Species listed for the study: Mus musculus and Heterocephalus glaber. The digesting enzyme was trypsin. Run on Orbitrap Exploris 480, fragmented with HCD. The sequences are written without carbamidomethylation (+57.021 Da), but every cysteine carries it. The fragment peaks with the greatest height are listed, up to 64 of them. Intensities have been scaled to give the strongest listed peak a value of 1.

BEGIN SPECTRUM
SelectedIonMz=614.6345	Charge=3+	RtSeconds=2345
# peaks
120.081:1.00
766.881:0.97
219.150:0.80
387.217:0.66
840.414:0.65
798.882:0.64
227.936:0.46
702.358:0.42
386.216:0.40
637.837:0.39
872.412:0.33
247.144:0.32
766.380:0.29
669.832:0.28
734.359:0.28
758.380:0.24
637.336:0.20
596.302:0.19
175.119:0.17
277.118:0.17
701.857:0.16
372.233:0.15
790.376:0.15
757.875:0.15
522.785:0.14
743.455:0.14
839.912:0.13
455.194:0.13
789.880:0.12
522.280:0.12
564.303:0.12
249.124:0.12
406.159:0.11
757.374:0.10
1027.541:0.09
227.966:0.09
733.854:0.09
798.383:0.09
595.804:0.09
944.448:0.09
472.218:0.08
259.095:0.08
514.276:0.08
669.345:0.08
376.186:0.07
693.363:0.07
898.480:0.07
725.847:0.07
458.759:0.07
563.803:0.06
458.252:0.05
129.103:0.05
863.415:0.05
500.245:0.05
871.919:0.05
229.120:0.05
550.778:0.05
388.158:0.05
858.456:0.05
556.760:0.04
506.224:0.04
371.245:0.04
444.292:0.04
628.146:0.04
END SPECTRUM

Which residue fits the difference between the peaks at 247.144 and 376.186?
Delta = 129.042; match: glutamate (E) (residue mass 129.043).

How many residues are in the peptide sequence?
15 amino acid residues.

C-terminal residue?
R = arginine.

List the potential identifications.
VFEEFM[+15.9949]QGDAEVLRR, probability 99%

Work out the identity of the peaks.
imm. F = 120.081, a2 = 219.150, b2 = 247.144, y13-CH4SO(2+) = 766.380, y11-CH4SO(2+) = 637.336, y1 = 175.119, y12-CH4SO(2+) = 701.857, y6(2+) = 372.233, y13-NH3(2+) iso1 = 790.376, y9(2+) iso1 = 522.785, y6 = 743.455, y14-CH4SO(2+) = 839.912, y13-NH3(2+) = 789.880, y9(2+) = 522.280, FEE internal = 406.159, y12(2+) = 733.854, y13(2+) = 798.383, y10(2+) = 595.804, y11(2+) = 669.345, b3 = 376.186, y8-NH3 = 898.480, y10-CH4SO(2+) = 563.803, y8(2+) = 458.252, y14-NH3(2+) = 863.415, y14(2+) = 871.919

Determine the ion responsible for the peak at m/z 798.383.
m/z 798.383 is labelled y13(2+), which refers to the last 13 residues (EEFMQGDAEVLRR), charge 2+.

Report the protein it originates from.
Inositol-trisphosphate 3-kinase A (Itpka, Q8R071, Mus musculus), residues 356 to 370.

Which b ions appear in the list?
b2 and b3.

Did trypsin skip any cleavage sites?
1, on the C-terminal side of R14.